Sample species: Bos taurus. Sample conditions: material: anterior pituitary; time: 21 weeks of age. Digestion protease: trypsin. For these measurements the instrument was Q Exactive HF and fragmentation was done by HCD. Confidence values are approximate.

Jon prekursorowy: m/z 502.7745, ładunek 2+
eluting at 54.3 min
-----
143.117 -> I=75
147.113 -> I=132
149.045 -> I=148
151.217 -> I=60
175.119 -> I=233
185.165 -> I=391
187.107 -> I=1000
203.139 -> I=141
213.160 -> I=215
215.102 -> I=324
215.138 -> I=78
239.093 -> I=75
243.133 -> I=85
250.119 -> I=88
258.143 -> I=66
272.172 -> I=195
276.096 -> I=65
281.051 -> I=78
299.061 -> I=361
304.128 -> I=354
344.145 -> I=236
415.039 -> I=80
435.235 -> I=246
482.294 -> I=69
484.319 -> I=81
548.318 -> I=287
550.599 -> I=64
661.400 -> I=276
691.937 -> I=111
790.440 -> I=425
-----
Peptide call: DVELLYPR (high, 99%)
Modifications: none | Theoretical neutral mass: 1003.5338 Da | Error: +0.6 ppm | Share of listed intensity explained: 56% | Bonds covered: 6 of 7 | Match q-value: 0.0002 | Source protein: Inter-alpha-trypsin inhibitor heavy chain H1 (ITIH1, Q0VCM5) | Position in protein: 477-484
Fragment ions:
ion	m/z
a2	187.107
y6	790.440
b2	215.102
y4	548.318
y5	661.400
y3	435.235
b3	344.145
y1	175.119
y2	272.172
internal-EL	243.133
internal-EL-CO	215.138